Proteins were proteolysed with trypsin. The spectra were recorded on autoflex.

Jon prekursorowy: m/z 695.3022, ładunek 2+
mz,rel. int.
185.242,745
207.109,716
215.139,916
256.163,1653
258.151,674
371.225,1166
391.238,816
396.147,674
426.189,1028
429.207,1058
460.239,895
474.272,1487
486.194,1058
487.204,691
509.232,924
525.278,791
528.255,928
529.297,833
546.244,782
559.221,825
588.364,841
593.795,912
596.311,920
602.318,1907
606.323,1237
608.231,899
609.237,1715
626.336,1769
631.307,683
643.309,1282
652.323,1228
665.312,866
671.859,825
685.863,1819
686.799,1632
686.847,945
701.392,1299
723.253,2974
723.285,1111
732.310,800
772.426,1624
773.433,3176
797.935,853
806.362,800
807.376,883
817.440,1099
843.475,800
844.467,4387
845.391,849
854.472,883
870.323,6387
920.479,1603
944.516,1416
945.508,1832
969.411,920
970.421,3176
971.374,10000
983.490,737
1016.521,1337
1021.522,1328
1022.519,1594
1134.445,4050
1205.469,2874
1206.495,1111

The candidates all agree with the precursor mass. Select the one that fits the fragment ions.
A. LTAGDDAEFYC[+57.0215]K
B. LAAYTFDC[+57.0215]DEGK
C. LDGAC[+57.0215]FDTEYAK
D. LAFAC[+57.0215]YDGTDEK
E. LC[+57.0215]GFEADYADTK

B - LAAYTFDC[+57.0215]DEGK.

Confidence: confident
Assignments:
mz,ion
971.374,y(8)
870.323,y(7)
1134.445,y(9)
723.253,y(6)
1205.469,y(10)
256.163,b(3)
486.194,y(8)(2+)
608.231,y(5)
Looks chimeric with: LDNTTAAVQELGR/2 at m/z 694.36, with y(5) 602.318, y(6) 701.392, y(7) 772.426, y(9) 944.516